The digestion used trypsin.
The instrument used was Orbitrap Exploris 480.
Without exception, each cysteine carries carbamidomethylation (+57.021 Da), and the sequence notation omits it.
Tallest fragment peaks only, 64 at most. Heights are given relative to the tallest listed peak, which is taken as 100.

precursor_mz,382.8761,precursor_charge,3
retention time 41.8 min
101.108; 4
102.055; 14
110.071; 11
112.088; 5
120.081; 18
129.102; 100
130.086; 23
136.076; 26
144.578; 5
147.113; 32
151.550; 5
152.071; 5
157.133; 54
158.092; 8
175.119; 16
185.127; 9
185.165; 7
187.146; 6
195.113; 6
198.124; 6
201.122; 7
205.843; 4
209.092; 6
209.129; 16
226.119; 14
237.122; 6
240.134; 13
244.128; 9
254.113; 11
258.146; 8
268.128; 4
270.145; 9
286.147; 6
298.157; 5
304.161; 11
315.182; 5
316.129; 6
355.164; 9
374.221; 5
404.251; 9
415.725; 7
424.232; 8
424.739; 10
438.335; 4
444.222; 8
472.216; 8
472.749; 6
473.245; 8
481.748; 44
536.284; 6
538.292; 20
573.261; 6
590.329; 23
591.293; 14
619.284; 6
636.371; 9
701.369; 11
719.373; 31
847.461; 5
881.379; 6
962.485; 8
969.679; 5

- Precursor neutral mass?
  Neutral mass = 3 × (m/z − 1.00728) = 1145.606 Da.

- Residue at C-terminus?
  K, lysine.

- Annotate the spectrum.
  147.11 → y1+ +K
404.25 → y3+ +KE
590.33 → y4+ +W
719.37 → y5+ +E
847.46 → y6+ +K
424.23 → y6++
962.49 → y7+ +D
481.75 → y7++
538.29 → y8++ +L
185.13 → b2+ +AL
129.10 → y1-H2O+
130.09 → y1-NH3+
258.15 → y2-H2O+
701.37 → y5-H2O+
415.73 → y6-NH3++
472.75 → y7-H2O++
473.25 → y7-NH3++
270.15 → b5-H2O++
157.13 → a2+
244.13 → int. DK
315.18 → int. WK
316.13 → int. EW
444.22 → int. KEW
573.26 → int. EWKE
101.11 → imm K
102.06 → imm E

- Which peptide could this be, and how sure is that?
  ALDKEWKEK
How sure: 99%
Competing matches: -

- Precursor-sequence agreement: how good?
  Theoretical m/z = 382.8766, thus error = -1.4 ppm.

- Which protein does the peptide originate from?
  Mitochondrial pyruvate carrier 1 (MPC1, P53157), residues 116 to 124.